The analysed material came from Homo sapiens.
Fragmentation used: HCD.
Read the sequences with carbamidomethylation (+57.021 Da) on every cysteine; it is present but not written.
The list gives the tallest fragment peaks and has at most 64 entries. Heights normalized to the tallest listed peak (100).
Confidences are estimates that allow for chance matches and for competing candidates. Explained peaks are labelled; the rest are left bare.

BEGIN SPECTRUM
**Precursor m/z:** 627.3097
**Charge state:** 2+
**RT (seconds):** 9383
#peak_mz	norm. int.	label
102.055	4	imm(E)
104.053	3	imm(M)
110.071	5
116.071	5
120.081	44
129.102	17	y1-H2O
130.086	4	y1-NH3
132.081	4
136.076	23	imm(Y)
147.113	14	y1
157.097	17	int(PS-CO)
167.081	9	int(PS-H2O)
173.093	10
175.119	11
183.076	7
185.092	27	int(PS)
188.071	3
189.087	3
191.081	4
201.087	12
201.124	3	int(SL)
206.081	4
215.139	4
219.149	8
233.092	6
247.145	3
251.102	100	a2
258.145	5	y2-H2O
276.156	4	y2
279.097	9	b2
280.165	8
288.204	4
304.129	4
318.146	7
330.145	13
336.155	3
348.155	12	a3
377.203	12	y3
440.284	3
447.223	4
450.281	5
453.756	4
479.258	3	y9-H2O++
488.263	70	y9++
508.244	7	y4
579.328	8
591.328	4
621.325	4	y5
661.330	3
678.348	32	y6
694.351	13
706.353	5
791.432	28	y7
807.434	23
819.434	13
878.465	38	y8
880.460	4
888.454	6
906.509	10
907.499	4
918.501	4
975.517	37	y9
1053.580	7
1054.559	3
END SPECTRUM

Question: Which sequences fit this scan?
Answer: DYPSLGLMTEK
Probability: 99%
Also possible: none close

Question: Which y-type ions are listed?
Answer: y1, y2, y3, y4, y5, y6, y7, y8 and y9.

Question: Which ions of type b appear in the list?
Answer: b2.

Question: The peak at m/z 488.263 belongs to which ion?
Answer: m/z 488.263 is labelled y9++, which refers to the last 9 residues (PSLGLMTEK), charge 2+.

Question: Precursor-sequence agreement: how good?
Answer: The error is +3.1 ppm relative to the theoretical m/z of 627.3077.